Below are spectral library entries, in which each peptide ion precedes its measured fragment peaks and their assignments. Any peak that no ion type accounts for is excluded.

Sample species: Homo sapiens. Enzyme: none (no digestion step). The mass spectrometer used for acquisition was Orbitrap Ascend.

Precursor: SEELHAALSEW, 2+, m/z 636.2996
110.0713 -- 69 (H immonium)
159.0919 -- 373 (W immonium)
189.0875 -- 209 (a2)
199.0712 -- 80 (b2-H2O)
205.0972 -- 749 (y1)
217.0822 -- 227 (b2)
316.1301 -- 354 (y2-H2O)
393.2247 -- 64 (int(LHAA))
403.1613 -- 70 (y3-H2O)
568.2714 -- 168 (a5)
596.2648 -- 330 (b5)
639.3102 -- 110 (a6)
667.3057 -- 422 (b6)
720.3309 -- 116 (b7-H2O)
738.3419 -- 999 (b7)
823.4275 -- 124 (a8)
833.4184 -- 99 (b8-H2O)
851.4261 -- 782 (b8)
920.4481 -- 397 (b9-H2O)
938.4590 -- 408 (b9)
1049.4897 -- 829 (b10-H2O)
1055.5243 -- 90 (y9)
1067.5012 -- 812 (b10)
Assignment confidence: 99%